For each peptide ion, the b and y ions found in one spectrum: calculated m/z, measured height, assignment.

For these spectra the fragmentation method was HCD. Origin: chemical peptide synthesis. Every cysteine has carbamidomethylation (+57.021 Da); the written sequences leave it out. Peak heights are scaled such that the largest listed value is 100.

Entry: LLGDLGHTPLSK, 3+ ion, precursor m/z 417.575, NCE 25
147.113 [37][y1] 227.175 [17][b2]
234.145 [19][y2] 341.698 [9][y6^2]
370.208 [10][y7^2] 426.751 [19][y8^2]
444.282 [23][y4] 512.775 [100][y10^2]
545.329 [8][y5] 569.317 [37][y11^2]
739.410 [20][y7]

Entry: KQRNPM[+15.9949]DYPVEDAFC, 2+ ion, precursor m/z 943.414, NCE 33
179.048 [100][y1] 326.117 [78][y2]
397.154 [6][y3] 413.262 [8][b3]
443.714 [10][b7^2] 525.245 [19][b8^2]
527.305 [22][b4] 573.772 [12][b9^2]
623.306 [12][b10^2] 641.224 [3][y5]
687.827 [7][b11^2] 745.341 [28][b12^2]
771.393 [5][b6] 780.859 [17][b13^2]
837.345 [19][y7] 854.393 [4][b14^2]
886.420 [57][b7] 1000.408 [11][y8]
1049.483 [40][b8] 1245.604 [9][b10]
1374.647 [4][b11] 1489.674 [8][b12]
1560.711 [6][b13]

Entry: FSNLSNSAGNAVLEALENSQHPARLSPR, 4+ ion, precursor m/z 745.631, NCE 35
175.119 [16][y1] 235.108 [10][b2]
272.172 [10][y2] 349.151 [19][b3]
359.204 [4][y3] 398.743 [8][y7^2]
462.235 [9][b4] 467.272 [9][y8^2]
472.288 [7][y4] 531.302 [4][y9^2]
549.267 [3][b5] 574.818 [12][y10^2]
631.839 [43][y11^2] 663.310 [3][b6]
696.361 [53][y12^2] 750.342 [2][b7]
752.903 [45][y13^2] 788.421 [79][y14^2]
796.479 [7][y7] 821.379 [2][b8]
852.942 [71][y15^2] 878.400 [3][b9]
909.484 [100][y16^2] 933.538 [3][y8]
959.019 [30][y17^2] 994.537 [12][y18^2]
1051.559 [5][y19^2] 1063.480 [13][b11]
1080.069 [19][y20^2] 1115.588 [10][y21^2]
1159.104 [5][y22^2] 1162.549 [5][b12]
1259.641 [4][y24^2]

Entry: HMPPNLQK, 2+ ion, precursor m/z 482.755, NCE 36
147.113 [12][y1] 232.110 [1][b4^2]
269.107 [64][b2] 275.171 [8][y2]
348.706 [2][y6^2] 366.159 [5][b3]
388.255 [6][y3] 463.212 [2][b4]
502.298 [6][y4] 577.255 [16][b5]
599.351 [27][y5] 690.339 [5][b6]
696.404 [100][y6] 827.444 [4][y7]